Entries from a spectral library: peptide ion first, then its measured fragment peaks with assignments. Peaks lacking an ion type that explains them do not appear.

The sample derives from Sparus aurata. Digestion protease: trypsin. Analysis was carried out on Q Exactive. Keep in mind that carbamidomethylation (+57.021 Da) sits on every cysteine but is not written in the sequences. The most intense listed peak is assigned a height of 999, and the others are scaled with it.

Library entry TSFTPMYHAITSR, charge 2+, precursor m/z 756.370
* pico m/z 110.071, int. 363 [immonium H]
* pico m/z 120.080, int. 976 [immonium F]
* pico m/z 136.075, int. 383 [immonium Y]
* pico m/z 158.092, int. 167 [y1-NH3]
* pico m/z 161.091, int. 122 [a2]
* pico m/z 171.076, int. 170 [b2-H2O]
* pico m/z 175.118, int. 208 [y1]
* pico m/z 189.086, int. 149 [b2]
* pico m/z 199.107, int. 104 [internal TP]
* pico m/z 249.122, int. 160 [internal FT]
* pico m/z 262.150, int. 96 [y2]
* pico m/z 318.143, int. 319 [b3-H2O]
* pico m/z 336.154, int. 121 [b3]
* pico m/z 373.206, int. 126 [internal AITS]
* pico m/z 424.222, int. 86 [y7^2]
* pico m/z 538.267, int. 460 [y9^2]
* pico m/z 547.318, int. 176 [y5]
* pico m/z 588.792, int. 156 [y10^2]
* pico m/z 684.374, int. 278 [y6]
* pico m/z 847.436, int. 177 [y7]
* pico m/z 978.478, int. 117 [y8]
* pico m/z 1075.530, int. 999 [y9]
* pico m/z 1176.576, int. 145 [y10]
Confidence in the match: 99%

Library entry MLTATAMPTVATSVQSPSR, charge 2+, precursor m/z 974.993
* pico m/z 145.096, int. 28 [internal TA-CO]
* pico m/z 173.091, int. 26 [internal TA]
* pico m/z 175.118, int. 40 [y1]
* pico m/z 185.091, int. 24 [internal SP]
* pico m/z 197.127, int. 33 [internal LT-H2O]
* pico m/z 199.107, int. 33 [internal PT]
* pico m/z 215.138, int. 27 [internal LT]
* pico m/z 217.136, int. 59 [a2]
* pico m/z 245.130, int. 40 [b2]
* pico m/z 328.168, int. 71 [b3-H2O]
* pico m/z 346.177, int. 34 [b3]
* pico m/z 359.203, int. 25 [y3]
* pico m/z 399.205, int. 51 [b4-H2O]
* pico m/z 446.232, int. 33 [y4]
* pico m/z 500.253, int. 48 [b5-H2O]
* pico m/z 571.288, int. 121 [b6-H2O]
* pico m/z 574.294, int. 29 [y5]
* pico m/z 589.298, int. 62 [b6]
* pico m/z 673.360, int. 25 [y6]
* pico m/z 702.330, int. 32 [b7-H2O]
* pico m/z 720.340, int. 25 [b7]
* pico m/z 760.394, int. 40 [y7]
* pico m/z 861.439, int. 56 [y8]
* pico m/z 932.475, int. 138 [y9]
* pico m/z 1031.544, int. 56 [y10]
* pico m/z 1132.589, int. 42 [y11]
* pico m/z 1211.641, int. 31 [y12-H2O]
* pico m/z 1229.645, int. 999 [y12]
* pico m/z 1342.665, int. 29 [y13-H2O]
* pico m/z 1360.684, int. 197 [y13]
* pico m/z 1431.722, int. 105 [y14]
* pico m/z 1532.760, int. 67 [y15]
Confidence in the match: 99%

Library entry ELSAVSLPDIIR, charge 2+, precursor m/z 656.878
* pico m/z 102.055, int. 147 [a1]
* pico m/z 159.076, int. 118 [internal SA]
* pico m/z 173.128, int. 627 [internal LS-CO]
* pico m/z 175.118, int. 185 [y1]
* pico m/z 183.149, int. 93 [internal LP-CO]
* pico m/z 201.123, int. 267 [internal LS]
* pico m/z 211.143, int. 137 [internal LP]
* pico m/z 215.138, int. 552 [a2]
* pico m/z 225.122, int. 111 [b2-H2O]
* pico m/z 227.175, int. 68 [internal II]
* pico m/z 229.117, int. 64 [internal DI]
* pico m/z 243.133, int. 183 [b2]
* pico m/z 258.144, int. 81 [internal SAV]
* pico m/z 312.154, int. 249 [b3-H2O]
* pico m/z 326.170, int. 59 [internal LPD]
* pico m/z 330.164, int. 91 [b3]
* pico m/z 383.191, int. 238 [b4-H2O]
* pico m/z 401.201, int. 68 [b4]
* pico m/z 401.285, int. 192 [y3]
* pico m/z 596.341, int. 64 [y5-NH3]
* pico m/z 613.364, int. 540 [y5]
* pico m/z 726.448, int. 179 [y6]
* pico m/z 813.479, int. 999 [y7]
* pico m/z 912.547, int. 351 [y8]
* pico m/z 983.584, int. 158 [y9]
* pico m/z 1070.616, int. 327 [y10]
Confidence in the match: 99%